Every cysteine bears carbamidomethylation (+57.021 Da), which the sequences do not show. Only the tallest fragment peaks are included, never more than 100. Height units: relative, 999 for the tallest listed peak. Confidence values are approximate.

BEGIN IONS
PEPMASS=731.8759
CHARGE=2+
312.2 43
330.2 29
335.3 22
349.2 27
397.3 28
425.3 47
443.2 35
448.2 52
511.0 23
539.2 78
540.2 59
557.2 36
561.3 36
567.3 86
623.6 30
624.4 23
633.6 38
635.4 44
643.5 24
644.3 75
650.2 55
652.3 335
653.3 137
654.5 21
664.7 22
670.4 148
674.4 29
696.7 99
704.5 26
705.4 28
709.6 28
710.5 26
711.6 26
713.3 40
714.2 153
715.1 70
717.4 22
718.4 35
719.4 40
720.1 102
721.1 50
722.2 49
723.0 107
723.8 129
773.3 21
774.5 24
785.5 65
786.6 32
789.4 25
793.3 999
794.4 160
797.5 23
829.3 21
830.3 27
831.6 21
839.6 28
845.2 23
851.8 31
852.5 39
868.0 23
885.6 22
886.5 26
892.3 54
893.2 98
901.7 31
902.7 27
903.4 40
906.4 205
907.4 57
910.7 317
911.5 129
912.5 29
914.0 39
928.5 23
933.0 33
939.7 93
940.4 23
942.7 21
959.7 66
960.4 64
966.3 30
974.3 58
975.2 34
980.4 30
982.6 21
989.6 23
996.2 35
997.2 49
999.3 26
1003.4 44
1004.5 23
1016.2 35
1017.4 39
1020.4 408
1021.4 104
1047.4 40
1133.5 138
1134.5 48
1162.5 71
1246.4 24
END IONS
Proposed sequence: ESIINLPETMTSK (confidence 99%)
Elemental formula: C62H107N15O23S
Calculated mass: 1461.7385 Da
Error: -0.9 ppm
Backbone bonds with an ion: 6 of 12
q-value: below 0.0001
Stretches of unproven order: E1-I3, P7-E8, T9-M10, T11-K13
Fragment ions: {"y3": 335.3, "y5": 567.3, "y7": 793.3, "y8": 906.4, "y9": 1020.4, "y10": 1133.5, "b3": 330.2, "b4": 443.2, "b5": 557.2, "b6": 670.4, "y4-H2O": 448.2, "y9-NH3": 1003.4, "b3-H2O": 312.2, "b4-H2O": 425.3, "b5-H2O": 539.2, "b6-H2O": 652.3, "b9-NH3": 980.4, "parent-H2O^2": 723.0, "parent-NH3^2": 723.8, "y7 13C": 794.4, "y8 13C": 907.4, "y9-NH3 13C": 1004.5, "y9 13C": 1021.4, "y10 13C": 1134.5}

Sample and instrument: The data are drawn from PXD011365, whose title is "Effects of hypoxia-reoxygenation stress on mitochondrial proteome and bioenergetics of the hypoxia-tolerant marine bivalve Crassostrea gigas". organism=Magallana gigas. Recorded for this sample: material: gill mitochondria; extract: phosphoprotein-enriched mitochondrial proteins. Proteolytic enzyme: trypsin. Fragments were measured at unit resolution, so match them within 0.5 m/z.